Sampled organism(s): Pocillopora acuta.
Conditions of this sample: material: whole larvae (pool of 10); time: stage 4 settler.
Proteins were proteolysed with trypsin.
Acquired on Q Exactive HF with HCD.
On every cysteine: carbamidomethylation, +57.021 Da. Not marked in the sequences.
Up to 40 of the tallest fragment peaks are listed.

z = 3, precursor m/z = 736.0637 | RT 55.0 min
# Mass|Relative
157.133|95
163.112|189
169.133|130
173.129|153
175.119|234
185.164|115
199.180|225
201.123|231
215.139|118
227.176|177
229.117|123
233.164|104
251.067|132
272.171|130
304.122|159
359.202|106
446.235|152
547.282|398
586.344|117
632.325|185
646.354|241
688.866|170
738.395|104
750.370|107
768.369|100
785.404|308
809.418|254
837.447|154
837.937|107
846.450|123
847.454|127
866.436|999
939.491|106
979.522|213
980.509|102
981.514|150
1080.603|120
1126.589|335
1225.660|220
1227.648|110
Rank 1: ILDESLNPVVFLGYVTSSPR
Confidence in the match: 0.99
Elemental formula: C101H160N24O31 | Calculated mass: 2205.1681 Da | Intensity explained: 67% | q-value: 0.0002 | Neutral mass: 2205.169 Da
Peak identities: 175.119 (y1) | 272.171 (y2) | 359.202 (y3) | 446.235 (y4) | 547.282 (y5) | 646.354 (y6) | 809.418 (y7) | 866.436 (y8) | 979.522 (y9) | 1126.589 (y10) | 1225.660 (y11) | 227.176 (b2) | 785.404 (b7) | 981.514 (b9) | 1080.603 (b10) | 1227.648 (b11) | 768.369 (b7-17) | 199.180 (a2) | 173.129 (internal-SL-28) | 201.123 (internal-SL) | 229.117 (internal-LD)